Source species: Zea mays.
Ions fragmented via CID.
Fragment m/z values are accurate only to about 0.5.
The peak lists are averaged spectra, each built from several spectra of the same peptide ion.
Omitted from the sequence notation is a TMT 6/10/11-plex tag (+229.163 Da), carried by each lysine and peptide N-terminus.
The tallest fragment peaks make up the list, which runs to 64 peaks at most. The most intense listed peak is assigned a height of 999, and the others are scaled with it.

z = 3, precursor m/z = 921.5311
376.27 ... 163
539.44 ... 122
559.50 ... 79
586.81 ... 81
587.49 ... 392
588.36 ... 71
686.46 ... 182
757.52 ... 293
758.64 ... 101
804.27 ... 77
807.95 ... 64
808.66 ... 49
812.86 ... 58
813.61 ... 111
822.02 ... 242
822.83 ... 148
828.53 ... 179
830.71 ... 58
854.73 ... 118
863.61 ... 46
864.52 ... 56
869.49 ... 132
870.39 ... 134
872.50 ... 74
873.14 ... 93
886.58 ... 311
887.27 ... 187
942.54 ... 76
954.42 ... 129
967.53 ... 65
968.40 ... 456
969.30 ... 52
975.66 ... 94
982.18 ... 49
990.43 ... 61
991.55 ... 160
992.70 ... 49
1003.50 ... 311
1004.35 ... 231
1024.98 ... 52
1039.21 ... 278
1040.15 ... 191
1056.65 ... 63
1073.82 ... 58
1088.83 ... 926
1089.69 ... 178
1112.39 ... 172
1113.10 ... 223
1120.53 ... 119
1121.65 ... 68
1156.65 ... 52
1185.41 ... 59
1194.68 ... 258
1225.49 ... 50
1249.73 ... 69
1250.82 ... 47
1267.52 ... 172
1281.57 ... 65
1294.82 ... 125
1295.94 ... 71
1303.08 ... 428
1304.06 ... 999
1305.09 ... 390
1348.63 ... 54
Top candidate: KPEEITKEEYAAFYK 0.99
Elemental formula: C118[13C]16H208N22[15N]4O35 | Monoisotopic mass: 2761.5714 Da | Cleavages seen: 13 of 14 | Stretches of unproven order: P2-E3
Explained peaks: y14++ 1088.83, b10++ 968.40, b1 587.49, b9++ 886.58, b11++ 1003.50, y4 757.52, b12++ 1039.21, b8++ 822.02, b13++ 1113.10, y3 686.46, y5 828.53, y1 376.27, y6 991.55, y2 539.44, y7 1120.53, y10++ 854.73, b3 813.61, y4 isotope 758.64, y12++ 975.66, a1 559.50, y9++ 804.27, b4 942.54, b1 isotope 588.36, y8 1249.73, y7 isotope 1121.65, b6 1156.65, y6 isotope 992.70, y8 isotope 1250.82